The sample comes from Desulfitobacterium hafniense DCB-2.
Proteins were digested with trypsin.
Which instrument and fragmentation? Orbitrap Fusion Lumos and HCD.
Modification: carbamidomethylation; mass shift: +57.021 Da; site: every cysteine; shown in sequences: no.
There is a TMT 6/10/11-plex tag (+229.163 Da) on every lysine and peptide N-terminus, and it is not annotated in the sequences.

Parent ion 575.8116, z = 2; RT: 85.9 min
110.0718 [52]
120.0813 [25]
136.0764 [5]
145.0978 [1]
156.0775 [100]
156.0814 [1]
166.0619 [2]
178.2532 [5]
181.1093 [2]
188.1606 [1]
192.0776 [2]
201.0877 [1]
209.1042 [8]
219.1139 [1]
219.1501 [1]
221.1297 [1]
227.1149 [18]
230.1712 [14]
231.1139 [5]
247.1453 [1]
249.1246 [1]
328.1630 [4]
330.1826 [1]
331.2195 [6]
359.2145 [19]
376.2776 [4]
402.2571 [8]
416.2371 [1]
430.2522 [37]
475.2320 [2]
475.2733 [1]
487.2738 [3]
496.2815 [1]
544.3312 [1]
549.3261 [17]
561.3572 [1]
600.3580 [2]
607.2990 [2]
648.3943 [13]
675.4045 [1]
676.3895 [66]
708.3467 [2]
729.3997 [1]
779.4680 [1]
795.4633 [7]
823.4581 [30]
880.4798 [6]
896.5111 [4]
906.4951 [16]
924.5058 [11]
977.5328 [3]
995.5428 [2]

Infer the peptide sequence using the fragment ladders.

Precursor (2+) at m/z 575.8116: neutral mass 1149.609 Da.

y ions: C-terminus first, starting mass water plus a proton (19.018):
y1 156.0775: +137.0597 = H
y2 227.1149: +71.0374 = A
y3 328.1630: +101.0481 = T
y4 475.2320: +147.0690 = F
Last y ion to MH+: 675.38 = unidentified residues

b series, N-terminal end first, starting from the mass of a proton (1.007):
b1 359.2145: +358.2072 = E with the terminal +229.16
b2 430.2522: +71.0377 = A
b4 676.3895: +246.1373 = a gap that could be F + V
b5 823.4581: +147.0686 = F
b6 924.5058: +101.0477 = T
b7 995.5428: +71.0370 = A
Gap from the last b ion to MH+ - H2O: 137.06 = H

Sequence with mass gaps: EA<246.1373>FTAH.

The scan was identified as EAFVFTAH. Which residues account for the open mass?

246.1373 Da is FV, whose residues add up to 246.137.
The peptide's calculated mass is 1149.602 Da.

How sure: high
Ions assigned:
ion	m/z
H immonium	110.0718
F immonium	120.0813
y1	156.0775
y2-H2O	209.1042
internal-AF	219.1139
internal-FV-CO	219.1501
internal-FT-CO	221.1297
y2	227.1149
whole tag	230.1712
internal-FT-H2O	231.1139
internal-FV	247.1453
internal-FT	249.1246
y3	328.1630
a1	331.2195
b1	359.2145
a2	402.2571
b2	430.2522
y4	475.2320
a3	549.3261
a4	648.3943
b4	676.3895
a5	795.4633
b5	823.4581
a6	896.5111
b6-H2O	906.4951
b6	924.5058
b7-H2O	977.5328
b7	995.5428